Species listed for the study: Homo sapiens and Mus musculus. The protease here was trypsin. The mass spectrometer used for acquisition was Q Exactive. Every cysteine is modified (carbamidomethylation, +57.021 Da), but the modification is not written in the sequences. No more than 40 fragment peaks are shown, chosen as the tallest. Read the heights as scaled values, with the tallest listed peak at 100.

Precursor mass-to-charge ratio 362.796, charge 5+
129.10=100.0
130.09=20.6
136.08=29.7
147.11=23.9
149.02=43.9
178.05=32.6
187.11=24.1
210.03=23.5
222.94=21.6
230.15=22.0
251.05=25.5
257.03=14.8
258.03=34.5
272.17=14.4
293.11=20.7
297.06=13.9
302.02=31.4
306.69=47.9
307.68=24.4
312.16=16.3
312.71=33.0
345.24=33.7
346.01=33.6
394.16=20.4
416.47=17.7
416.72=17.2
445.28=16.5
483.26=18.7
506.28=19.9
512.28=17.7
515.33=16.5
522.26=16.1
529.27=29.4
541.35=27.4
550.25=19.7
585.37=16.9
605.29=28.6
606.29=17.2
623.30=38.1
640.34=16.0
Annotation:
129.10 y(1)-H2O
130.09 y(1)-NH3
147.11 y(1)
312.16 y(5)-NH3^2
512.28 y(4)
522.26 b(13)^3
529.27 b(9)^2
623.30 y(5)-NH3
640.34 y(5)
Peptide call: FTKDVSHEIIQHEVK (confidence 90%)
Intensity explained: 27%
Protein: E3 ubiquitin-protein ligase RBBP6 (RBBP6, Q7Z6E9)
Location: 1376-1390
Species: Homo sapiens
Measured neutral mass: 1808.944 Da
Residues the ladder does not order: F1-I9, H12-E13